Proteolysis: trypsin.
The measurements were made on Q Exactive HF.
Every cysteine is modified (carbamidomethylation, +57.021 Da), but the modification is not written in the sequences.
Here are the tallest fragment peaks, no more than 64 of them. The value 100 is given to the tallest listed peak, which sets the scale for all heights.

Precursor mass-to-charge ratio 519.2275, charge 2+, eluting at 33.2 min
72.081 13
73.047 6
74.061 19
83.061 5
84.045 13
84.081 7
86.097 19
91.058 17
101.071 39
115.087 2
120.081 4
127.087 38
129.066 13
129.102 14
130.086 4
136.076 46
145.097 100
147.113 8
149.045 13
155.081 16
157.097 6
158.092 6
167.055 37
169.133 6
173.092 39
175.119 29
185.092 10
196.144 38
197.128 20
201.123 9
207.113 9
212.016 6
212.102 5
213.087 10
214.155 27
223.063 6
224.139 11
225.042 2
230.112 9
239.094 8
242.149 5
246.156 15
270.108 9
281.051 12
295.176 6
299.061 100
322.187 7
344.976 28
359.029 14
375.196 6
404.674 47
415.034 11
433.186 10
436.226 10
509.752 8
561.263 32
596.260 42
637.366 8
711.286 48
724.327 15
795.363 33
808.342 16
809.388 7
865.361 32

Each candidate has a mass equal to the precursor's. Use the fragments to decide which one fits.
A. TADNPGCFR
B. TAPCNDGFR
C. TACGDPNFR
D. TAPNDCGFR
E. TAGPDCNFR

Select E (TAGPDCNFR). Matching b and y ions: 5 for A, 5 for B, 6 for C, 5 for D and 11 for E.

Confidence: near certain
Ion assignments: 74.061 -> a1, 120.081 -> immonium F, 145.097 -> a2, 155.081 -> b2-H2O, 158.092 -> y1-NH3, 173.092 -> b2, 175.119 -> y1, 212.102 -> b3-H2O, 230.112 -> b3, 270.108 -> internal GPD, 322.187 -> y2, 404.674 -> y6^2+, 433.186 -> y7^2+, 436.226 -> y3, 596.260 -> y4, 711.286 -> y5, 808.342 -> y6, 865.361 -> y7